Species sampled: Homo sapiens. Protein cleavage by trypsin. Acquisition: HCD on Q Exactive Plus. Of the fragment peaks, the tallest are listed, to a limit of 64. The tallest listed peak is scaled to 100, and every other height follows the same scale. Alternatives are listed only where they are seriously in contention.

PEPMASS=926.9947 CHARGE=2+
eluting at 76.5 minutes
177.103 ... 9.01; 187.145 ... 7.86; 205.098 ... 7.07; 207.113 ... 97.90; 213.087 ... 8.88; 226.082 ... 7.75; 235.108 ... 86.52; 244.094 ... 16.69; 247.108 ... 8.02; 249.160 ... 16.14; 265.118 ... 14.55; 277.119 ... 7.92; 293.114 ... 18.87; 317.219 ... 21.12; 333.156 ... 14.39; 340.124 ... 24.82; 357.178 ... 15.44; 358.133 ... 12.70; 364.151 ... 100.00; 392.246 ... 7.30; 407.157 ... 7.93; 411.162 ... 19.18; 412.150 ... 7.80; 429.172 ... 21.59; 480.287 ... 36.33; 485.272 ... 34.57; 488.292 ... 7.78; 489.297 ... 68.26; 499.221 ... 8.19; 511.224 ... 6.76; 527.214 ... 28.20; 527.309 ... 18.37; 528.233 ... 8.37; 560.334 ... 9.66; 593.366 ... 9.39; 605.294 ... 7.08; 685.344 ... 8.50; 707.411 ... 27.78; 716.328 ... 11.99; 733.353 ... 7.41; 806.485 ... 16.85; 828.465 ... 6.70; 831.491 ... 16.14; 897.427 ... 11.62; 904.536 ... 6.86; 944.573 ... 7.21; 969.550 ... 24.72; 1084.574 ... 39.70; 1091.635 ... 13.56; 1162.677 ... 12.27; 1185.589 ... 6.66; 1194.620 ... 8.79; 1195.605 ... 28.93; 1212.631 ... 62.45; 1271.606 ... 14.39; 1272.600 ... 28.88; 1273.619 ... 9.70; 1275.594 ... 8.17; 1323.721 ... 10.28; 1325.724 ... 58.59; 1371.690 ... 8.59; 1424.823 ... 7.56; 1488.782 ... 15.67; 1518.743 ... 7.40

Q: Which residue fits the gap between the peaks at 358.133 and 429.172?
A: Between the peaks lies a gap of 71.039, matching alanine (A), for which the residue mass is 71.037.

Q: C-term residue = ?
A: Lysine, i.e. K.

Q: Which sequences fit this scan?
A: ENNAVYAFLGLTAPPGSK[Label:2H(4)] (very strong, 99%)

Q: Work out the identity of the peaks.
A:
- b_2-H2O+, 226.082
- b_2+, 244.094
- b_3-H2O+, 340.124
- b_3+, 358.133
- y_4+, 392.246
- b_4-H2O+, 411.162
- b_4-NH3+, 412.150
- b_4+, 429.172
- y_5+, 489.297
- b_5-NH3+, 511.224
- b_5+, 528.233
- y_6+, 560.334
- y_9+, 831.491
- y_10+, 944.573
- y_11+, 1091.635
- y_12+, 1162.677
- y_13+, 1325.724
- y_14+, 1424.823

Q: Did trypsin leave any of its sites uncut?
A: Missed cleavages: none.

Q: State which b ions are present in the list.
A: b2, b3, b4 and b5.

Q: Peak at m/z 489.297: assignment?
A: m/z 489.297: y_5+, the last 5 residues (PPGSK), charge 1+.